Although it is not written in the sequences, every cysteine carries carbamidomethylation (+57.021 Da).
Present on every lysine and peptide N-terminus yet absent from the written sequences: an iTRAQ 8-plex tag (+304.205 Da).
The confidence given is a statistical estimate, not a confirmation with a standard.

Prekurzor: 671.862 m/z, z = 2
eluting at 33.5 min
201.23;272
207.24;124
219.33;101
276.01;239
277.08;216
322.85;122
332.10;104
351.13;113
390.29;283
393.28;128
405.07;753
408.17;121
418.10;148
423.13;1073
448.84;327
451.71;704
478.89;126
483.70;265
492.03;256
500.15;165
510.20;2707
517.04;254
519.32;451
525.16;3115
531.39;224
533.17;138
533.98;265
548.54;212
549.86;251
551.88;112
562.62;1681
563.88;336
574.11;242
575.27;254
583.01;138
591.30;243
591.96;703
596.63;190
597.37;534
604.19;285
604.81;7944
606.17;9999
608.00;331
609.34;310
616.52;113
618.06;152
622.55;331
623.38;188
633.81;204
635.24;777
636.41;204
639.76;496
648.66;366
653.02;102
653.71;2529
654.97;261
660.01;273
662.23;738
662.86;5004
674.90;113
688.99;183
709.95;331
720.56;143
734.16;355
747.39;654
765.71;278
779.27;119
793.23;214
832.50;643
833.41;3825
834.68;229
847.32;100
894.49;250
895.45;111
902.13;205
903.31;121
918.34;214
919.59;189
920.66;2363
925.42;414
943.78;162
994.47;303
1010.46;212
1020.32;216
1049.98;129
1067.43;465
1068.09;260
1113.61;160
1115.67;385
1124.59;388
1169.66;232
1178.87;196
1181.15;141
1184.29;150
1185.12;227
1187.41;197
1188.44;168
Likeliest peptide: DVNSISFGSL
ID confidence: 99%
Mods: only the fixed ones; Chemical formula: C52[13C]7H95N14[15N]O20; Explained intensity: 24%; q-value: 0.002; Protein match: Cell wall protein ECM33 (ECM33, P38248); Protein positions: 214-223; Species: Saccharomyces cerevisiae; Measured neutral mass: 1341.709 Da
Peaks accounted for: 276.01 -> y3 | 405.07 -> y4-H2O | 423.13 -> y4 | 510.20 -> y5 | 519.32 -> b2 | 662.86 -> parent-H2O^2+ | 833.41 -> b5 | 1067.43 -> b7 | 1124.59 -> b8

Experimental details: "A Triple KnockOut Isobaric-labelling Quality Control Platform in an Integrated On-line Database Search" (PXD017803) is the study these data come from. Taxon: Saccharomyces cerevisiae. Proteins were cut into peptides with trypsin. Note that fragmentation was by CID. Fragment masses are of low resolution, good to about 0.5 m/z.